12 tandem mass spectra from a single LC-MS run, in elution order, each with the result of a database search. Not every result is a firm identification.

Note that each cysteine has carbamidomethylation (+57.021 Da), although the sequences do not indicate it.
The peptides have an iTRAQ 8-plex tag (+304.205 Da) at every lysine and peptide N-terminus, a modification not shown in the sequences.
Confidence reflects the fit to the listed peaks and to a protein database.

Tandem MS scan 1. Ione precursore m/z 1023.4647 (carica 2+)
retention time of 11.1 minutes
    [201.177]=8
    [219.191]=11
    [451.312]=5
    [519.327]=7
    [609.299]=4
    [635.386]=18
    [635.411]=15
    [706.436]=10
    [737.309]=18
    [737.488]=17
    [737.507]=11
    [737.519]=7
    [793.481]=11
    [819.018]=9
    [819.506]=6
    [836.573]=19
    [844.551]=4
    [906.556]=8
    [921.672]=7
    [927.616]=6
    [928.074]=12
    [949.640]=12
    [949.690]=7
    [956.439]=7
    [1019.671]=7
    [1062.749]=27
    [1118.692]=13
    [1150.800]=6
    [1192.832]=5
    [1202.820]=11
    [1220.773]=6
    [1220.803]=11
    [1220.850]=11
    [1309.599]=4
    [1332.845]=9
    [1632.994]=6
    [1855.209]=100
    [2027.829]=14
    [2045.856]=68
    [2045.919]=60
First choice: SGCEAFHTDELCCR
Assignment confidence: 0.60
Close rivals: none of these, probability 0.40
Labelled peaks:
mz,ion
737.309,y5
609.299,b3
956.439,b6
1309.599,b9

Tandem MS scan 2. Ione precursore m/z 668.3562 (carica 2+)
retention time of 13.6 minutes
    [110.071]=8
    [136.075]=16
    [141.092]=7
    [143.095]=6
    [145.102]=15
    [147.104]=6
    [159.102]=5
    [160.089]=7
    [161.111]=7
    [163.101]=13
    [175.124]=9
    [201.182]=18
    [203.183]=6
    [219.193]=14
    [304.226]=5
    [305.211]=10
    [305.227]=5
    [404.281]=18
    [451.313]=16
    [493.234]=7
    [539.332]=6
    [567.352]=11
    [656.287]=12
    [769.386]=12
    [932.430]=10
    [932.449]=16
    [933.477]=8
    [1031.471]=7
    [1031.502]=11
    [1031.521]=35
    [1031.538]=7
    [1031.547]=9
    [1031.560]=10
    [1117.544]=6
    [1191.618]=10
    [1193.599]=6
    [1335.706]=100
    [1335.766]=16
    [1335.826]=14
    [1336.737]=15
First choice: VYIYSSGSR
Assignment confidence: 0.90
Labelled peaks:
mz,ion
493.234,y5
769.386,y7
932.449,y8
404.281,b1
567.352,b2
136.075,imm(Y)
305.211,cleaved tag

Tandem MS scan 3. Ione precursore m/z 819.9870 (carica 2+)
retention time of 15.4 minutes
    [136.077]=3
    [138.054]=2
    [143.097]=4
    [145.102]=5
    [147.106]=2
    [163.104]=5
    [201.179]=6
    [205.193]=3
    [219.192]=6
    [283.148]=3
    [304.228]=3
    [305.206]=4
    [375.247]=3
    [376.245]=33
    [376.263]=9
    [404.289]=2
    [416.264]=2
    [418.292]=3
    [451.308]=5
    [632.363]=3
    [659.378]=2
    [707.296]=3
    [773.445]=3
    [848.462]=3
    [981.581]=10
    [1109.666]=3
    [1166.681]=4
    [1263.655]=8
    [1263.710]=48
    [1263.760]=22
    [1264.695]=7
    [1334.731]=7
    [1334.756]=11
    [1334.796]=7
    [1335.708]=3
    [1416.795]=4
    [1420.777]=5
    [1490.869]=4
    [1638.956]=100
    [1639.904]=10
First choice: APGGAPANVAIAVAR
Assignment confidence: 0.90
Labelled peaks:
mz,ion
416.264,y4
981.581,y10
1166.681,y13
1263.710,y14
632.363,y14^2
376.245,b1
1638.956,p

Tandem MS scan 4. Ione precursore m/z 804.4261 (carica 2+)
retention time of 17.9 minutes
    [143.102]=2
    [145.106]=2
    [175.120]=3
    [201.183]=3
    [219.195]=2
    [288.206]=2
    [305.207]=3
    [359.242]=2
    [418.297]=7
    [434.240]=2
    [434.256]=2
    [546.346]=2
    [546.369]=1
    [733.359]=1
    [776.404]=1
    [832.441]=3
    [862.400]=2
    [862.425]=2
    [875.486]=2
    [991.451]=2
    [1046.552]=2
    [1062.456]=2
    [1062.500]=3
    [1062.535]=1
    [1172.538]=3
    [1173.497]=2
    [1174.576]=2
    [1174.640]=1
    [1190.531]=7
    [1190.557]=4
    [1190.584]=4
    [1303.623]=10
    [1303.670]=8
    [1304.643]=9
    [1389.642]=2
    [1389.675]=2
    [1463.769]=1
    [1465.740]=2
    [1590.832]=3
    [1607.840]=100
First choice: IQAEEMNELAR
Assignment confidence: 0.99
Labelled peaks:
mz,ion
175.120,y1
359.242,y3
733.359,y6
862.400,y7
991.451,y8
1062.500,y9
1190.557,y10
418.297,b1
546.346,b2
875.486,b5
1172.538,y10-H2O
1173.497,y10-NH3
1607.840,p

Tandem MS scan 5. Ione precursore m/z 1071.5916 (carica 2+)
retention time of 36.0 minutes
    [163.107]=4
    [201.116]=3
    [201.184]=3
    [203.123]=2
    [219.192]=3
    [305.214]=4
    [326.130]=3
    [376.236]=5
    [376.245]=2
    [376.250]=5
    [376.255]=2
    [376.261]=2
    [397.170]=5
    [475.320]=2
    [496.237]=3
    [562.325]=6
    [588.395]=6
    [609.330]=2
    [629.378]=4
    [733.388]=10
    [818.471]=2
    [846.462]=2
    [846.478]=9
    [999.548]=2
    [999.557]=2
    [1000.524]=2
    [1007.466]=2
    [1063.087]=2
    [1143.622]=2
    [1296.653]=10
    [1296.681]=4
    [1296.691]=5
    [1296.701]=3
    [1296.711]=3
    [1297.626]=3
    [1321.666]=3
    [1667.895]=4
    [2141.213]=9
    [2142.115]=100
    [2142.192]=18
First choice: AWGNIPAEGPSEPFPLR
Assignment confidence: 0.90
Labelled peaks:
mz,ion
629.378,y5
1296.653,y12
376.250,b1
562.325,b2
733.388,b4
846.478,b5
1143.622,b8
305.214,cleaved tag

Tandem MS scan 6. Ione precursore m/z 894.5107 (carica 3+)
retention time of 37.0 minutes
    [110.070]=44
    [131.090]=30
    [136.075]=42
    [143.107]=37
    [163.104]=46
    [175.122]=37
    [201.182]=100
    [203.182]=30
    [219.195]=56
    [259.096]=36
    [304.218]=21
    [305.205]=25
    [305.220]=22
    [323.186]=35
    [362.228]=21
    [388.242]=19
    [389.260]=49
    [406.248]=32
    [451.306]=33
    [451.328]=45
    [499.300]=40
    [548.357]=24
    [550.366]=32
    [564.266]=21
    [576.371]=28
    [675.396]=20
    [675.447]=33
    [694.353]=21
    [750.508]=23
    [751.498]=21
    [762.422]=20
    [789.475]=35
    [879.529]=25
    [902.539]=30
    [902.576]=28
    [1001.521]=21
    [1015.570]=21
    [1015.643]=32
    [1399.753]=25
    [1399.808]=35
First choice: TLGVNLISGDLYDHESLVK
Assignment confidence: 0.90
Labelled peaks:
mz,ion
451.328,y1
750.508,y4
879.529,y5
576.371,b3
675.447,b4
789.475,b5
902.576,b6
1015.643,b7
1001.521,b16-NH3^2
110.070,imm(H)
136.075,imm(Y)

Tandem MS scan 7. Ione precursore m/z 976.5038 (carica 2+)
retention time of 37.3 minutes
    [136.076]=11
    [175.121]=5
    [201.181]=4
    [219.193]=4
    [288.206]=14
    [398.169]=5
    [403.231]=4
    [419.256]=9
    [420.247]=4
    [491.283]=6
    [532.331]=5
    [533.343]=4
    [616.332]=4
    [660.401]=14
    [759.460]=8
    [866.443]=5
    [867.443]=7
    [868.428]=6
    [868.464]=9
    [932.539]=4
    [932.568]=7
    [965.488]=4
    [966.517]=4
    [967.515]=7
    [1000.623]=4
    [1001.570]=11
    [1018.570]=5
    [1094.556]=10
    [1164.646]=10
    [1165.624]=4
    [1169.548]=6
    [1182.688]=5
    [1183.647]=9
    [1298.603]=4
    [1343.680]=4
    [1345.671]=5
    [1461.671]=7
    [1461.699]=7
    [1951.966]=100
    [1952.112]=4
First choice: WYEGMLSTGYEGVR
Assignment confidence: 0.90
Labelled peaks:
mz,ion
175.121,y1
868.428,y8
1169.548,y11
1298.603,y12
1461.671,y13
491.283,b1
136.076,imm(Y)

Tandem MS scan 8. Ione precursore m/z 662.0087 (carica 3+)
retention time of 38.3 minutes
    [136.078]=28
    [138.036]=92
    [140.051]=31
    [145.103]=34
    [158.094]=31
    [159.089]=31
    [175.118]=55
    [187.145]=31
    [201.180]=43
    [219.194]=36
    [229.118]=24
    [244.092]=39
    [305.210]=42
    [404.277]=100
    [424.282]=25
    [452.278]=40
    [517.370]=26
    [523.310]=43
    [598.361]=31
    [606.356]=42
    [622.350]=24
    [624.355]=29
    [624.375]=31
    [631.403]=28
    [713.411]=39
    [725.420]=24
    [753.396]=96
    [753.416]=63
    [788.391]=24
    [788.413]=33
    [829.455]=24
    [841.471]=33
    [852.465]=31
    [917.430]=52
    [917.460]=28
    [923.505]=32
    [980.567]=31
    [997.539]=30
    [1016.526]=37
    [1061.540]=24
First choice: FATEVAGVQDLGM[Oxidation]LGR
Assignment confidence: 0.90
Labelled peaks:
mz,ion
175.118,y1
1061.540,y10
452.278,b1
523.310,b2
624.375,b3
753.416,b4
852.465,b5
923.505,b6
158.094,y1-NH3
598.361,y6-CH4SO
997.539,y10-CH4SO
606.356,b3-H2O
424.282,a1
305.210,cleaved tag

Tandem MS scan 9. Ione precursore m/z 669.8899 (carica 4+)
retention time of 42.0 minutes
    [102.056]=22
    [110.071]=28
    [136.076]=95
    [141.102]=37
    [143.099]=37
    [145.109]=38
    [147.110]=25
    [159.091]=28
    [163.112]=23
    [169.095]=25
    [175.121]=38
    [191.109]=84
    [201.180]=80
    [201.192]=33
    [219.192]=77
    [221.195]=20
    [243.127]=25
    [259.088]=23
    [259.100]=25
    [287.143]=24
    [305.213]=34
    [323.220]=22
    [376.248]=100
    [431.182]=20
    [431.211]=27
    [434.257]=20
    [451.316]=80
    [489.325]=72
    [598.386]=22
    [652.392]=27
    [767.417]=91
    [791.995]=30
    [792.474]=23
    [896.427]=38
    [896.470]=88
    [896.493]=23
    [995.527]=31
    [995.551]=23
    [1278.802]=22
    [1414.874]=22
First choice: ALYDEVVPAFDVLGKK
Assignment confidence: 0.99
Labelled peaks:
mz,ion
451.316,y1
1414.874,y7
791.995,y9^2
376.248,b1
489.325,b2
652.392,b3
767.417,b4
896.470,b5
995.527,b6
102.056,imm(E)
136.076,imm(Y)
305.213,cleaved tag

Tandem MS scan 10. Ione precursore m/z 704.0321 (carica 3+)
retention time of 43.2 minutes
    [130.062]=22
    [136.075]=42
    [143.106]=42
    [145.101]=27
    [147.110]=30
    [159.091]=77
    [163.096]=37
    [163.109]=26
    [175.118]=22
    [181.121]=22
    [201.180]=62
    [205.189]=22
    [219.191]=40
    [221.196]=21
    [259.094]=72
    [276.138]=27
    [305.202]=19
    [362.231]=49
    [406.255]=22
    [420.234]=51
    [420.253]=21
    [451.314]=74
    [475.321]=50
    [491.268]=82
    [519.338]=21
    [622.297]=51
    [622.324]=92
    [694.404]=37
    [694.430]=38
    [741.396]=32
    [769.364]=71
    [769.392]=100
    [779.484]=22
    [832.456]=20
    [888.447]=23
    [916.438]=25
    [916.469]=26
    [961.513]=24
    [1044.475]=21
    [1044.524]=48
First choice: DAMFFQVASDGWK
Assignment confidence: 0.99
Labelled peaks:
mz,ion
451.314,y1
694.430,y3
420.234,b1
491.268,b2
622.324,b3
769.392,b4
916.469,b5
1044.524,b6
741.396,a4
159.091,imm(W)

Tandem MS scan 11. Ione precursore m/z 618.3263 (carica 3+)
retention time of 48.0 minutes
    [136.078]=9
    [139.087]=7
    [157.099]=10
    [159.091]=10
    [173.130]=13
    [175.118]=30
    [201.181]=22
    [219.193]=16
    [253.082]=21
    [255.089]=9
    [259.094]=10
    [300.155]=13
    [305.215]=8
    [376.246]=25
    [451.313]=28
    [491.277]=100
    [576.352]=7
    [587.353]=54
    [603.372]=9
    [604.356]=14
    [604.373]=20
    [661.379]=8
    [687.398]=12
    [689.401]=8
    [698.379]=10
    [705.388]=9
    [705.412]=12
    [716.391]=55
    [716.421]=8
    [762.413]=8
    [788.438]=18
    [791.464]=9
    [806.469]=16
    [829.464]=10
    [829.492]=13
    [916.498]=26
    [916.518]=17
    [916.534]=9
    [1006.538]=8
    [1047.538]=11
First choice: ADLTTMSIEGLLER
Assignment confidence: 0.99
Labelled peaks:
mz,ion
175.118,y1
587.353,y5
716.391,y6
829.464,y7
916.518,y8
1047.538,y9
376.246,b1
491.277,b2
604.356,b3
705.412,b4
806.469,b5
698.379,y6-H2O
687.398,b4-H2O
788.438,b5-H2O
1006.538,b7-H2O
300.155,IEG internal

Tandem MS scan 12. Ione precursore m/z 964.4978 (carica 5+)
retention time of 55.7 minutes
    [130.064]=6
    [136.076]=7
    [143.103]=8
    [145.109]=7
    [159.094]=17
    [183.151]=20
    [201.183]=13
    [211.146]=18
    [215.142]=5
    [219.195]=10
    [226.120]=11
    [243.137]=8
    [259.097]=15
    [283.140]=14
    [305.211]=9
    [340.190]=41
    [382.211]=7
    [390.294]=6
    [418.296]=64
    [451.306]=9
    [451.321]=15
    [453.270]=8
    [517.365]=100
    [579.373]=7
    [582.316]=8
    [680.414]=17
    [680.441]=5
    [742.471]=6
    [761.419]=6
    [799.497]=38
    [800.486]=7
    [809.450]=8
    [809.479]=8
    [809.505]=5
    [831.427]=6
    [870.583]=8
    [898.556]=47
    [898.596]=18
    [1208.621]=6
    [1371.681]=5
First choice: IVPQGVPLEIEFSDENPLECASSSQWMVYGDNIETQK
Assignment confidence: 0.90
Labelled peaks:
mz,ion
451.321,y1
579.373,y2
680.414,y3
809.479,y4
1208.621,y8
1371.681,y9
418.296,b1
517.365,b2
742.471,b4
799.497,b5
898.556,b6
453.270,y5-NH3^2
390.294,a1
283.140,PQG internal
136.076,imm(Y)
159.094,imm(W)
305.211,cleaved tag

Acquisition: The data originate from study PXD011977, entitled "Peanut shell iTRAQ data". The sample under study is from Arachis hypogaea. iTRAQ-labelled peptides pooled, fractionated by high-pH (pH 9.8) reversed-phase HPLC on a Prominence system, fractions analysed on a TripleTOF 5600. Sample details: run type: fraction series; material: shell; extract: high-pH reversed-phase peptide fraction; itraq channels: mixed treatment conditions. The protease here was trypsin. The measurements were made on TripleTOF 5600.